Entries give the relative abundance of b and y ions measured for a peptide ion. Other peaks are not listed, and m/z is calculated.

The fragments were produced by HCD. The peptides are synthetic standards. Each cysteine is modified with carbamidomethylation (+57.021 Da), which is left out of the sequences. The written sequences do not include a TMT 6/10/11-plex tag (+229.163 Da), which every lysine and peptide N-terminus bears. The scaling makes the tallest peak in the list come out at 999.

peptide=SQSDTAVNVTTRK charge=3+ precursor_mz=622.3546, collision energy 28
#1 266.692	90 <y2^2>
#2 317.202	260 <b1>
#3 367.740	40 <y4^2>
#4 376.276	340 <y1>
#5 417.274	110 <y5^2>
#6 445.261	120 <b2>
#7 474.295	60 <y6^2>
#8 523.830	70 <y7^2>
#9 532.293	90 <b3>
#10 559.348	120 <y8^2>
#11 609.872	999 <y9^2>
#12 633.424	60 <y3>
#13 647.320	689 <b4>
#14 667.385	140 <y10^2>
#15 710.901	160 <y11^2>
#16 734.472	150 <y4>
#17 745.394	180 <b12^2>
#18 748.367	300 <b5>
#19 774.931	230 <y12^2>
#20 819.405	829 <b6>
#21 918.473	270 <b7>
#22 947.584	280 <y6>
#23 1032.516	270 <b8>
#24 1046.652	120 <y7>
#25 1117.689	60 <y8>
#26 1131.584	80 <b9>
#27 1218.737	70 <y9>
#28 1420.796	80 <y11>

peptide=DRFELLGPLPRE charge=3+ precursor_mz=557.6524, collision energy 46
#1 251.153	450 <b2^2>
#2 324.687	50 <b3^2>
#3 345.197	270 <b1>
#4 389.208	999 <b4^2>
#5 401.214	460 <y3>
#6 445.750	310 <b5^2>
#7 501.298	90 <b2>
#8 502.292	190 <b6^2>
#9 514.298	140 <y4>
#10 530.803	999 <b7^2>
#11 579.329	370 <b8^2>
#12 611.351	290 <y5>
#13 635.871	80 <b9^2>
#14 668.373	809 <y6>
#15 777.409	140 <b4>
#16 781.457	290 <y7>
#17 890.493	150 <b5>
#18 894.541	170 <y8>
#19 1003.577	50 <b6>
#20 1023.583	70 <y9>
#21 1060.599	200 <b7>
#22 1170.652	70 <y10>

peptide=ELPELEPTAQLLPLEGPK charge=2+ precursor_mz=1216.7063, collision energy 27
#1 359.213	214 <b1>
#2 376.276	31 <y1>
#3 472.297	724 <b2>
#4 473.328	194 <y2>
#5 530.350	601 <y3>
#6 569.350	20 <b3>
#7 659.393	133 <y4>
#8 698.392	163 <b4>
#9 746.950	31 <y12^2>
#10 772.477	20 <y5>
#11 811.476	214 <b5>
#12 869.529	999 <y6>
#13 940.519	693 <b6>
#14 981.061	163 <y16^2>
#15 982.613	163 <y7>
#16 1037.604	102 <y17^2>
#17 1095.698	71 <y8>
#18 1138.619	51 <b8>
#19 1209.656	71 <b9>
#20 1223.756	51 <y9>
#21 1294.793	31 <y10>
#22 1337.715	51 <b10>
#23 1450.799	61 <b11>
#24 1492.894	214 <y12>
#25 1563.883	173 <b12>
#26 1621.936	31 <y13>
#27 1735.020	10 <y14>
#28 1903.063	20 <b15>
#29 1961.116	20 <y16>

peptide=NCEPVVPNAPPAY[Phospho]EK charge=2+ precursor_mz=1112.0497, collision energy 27
#1 344.213	30 <b1>
#2 376.276	100 <y1>
#3 504.244	40 <b2>
#4 505.318	30 <y2>
#5 633.286	320 <b3>
#6 648.315	20 <y9^2>
#7 730.339	20 <b4>
#8 748.348	30 <y3>
#9 819.385	10 <y4>
#10 829.408	210 <b5>
#11 916.438	60 <y5>
#12 928.476	999 <b6>
#13 1013.491	509 <y6>
#14 1025.529	10 <b7>
#15 1084.528	90 <y7>
#16 1139.572	70 <b8>
#17 1210.609	290 <b9>
#18 1295.623	689 <y9>
#19 1307.661	10 <b10>
#20 1394.692	60 <y10>
#21 1590.813	120 <y12>
#22 1847.824	20 <b14>

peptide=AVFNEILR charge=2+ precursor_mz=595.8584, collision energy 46
#1 175.119	999 <y1>
#2 288.203	120 <y2>
#3 301.207	589 <b1>
#4 400.276	619 <b2>
#5 401.287	290 <y3>
#6 530.330	40 <y4>
#7 547.344	430 <b3>
#8 644.373	50 <y5>
#9 661.387	569 <b4>
#10 790.430	440 <b5>
#11 791.441	250 <y6>
#12 890.509	50 <y7>
#13 903.514	30 <b6>

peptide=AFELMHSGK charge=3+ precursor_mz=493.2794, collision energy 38
#1 301.207	100 <b1>
#2 329.198	150 <y4^2>
#3 376.276	90 <y1>
#4 433.297	430 <y2>
#5 448.276	190 <b2>
#6 479.755	30 <b6^2>
#7 520.329	999 <y3>
#8 577.318	919 <b3>
#9 657.388	210 <y4>
#10 690.402	779 <b4>
#11 788.429	50 <y5>
#12 821.443	340 <b5>

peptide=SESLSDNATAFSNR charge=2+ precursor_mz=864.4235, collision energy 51
#1 175.119	839 <y1>
#2 289.162	140 <y2>
#3 317.202	679 <b1>
#4 376.194	120 <y3>
#5 446.245	899 <b2>
#6 523.262	60 <y4>
#7 533.277	999 <b3>
#8 594.299	60 <y5>
#9 646.361	340 <b4>
#10 695.347	20 <y6>
#11 733.393	140 <b5>
#12 766.384	20 <y7>
#13 848.420	509 <b6>
#14 880.427	40 <y8>
#15 962.463	140 <b7>
#16 1033.500	20 <b8>

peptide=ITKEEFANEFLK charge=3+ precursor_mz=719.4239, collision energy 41
#1 343.254	420 <b1>
#2 376.276	999 <y1>
#3 401.284	90 <b3^2>
#4 444.302	120 <b2>
#5 465.805	210 <b4^2>
#6 489.360	480 <y2>
#7 530.326	559 <b5^2>
#8 603.860	270 <b6^2>
#9 636.428	370 <y3>
#10 639.379	240 <b7^2>
#11 696.400	410 <b8^2>
#12 760.922	360 <b9^2>
#13 765.471	130 <y4>
#14 834.456	100 <b10^2>
#15 879.514	180 <y5>
#16 907.509	70 <y11^2>
#17 930.602	70 <b4>
#18 950.551	160 <y6>
#19 1059.645	110 <b5>
#20 1097.619	110 <y7>
#21 1206.714	80 <b6>
#22 1391.793	50 <b8>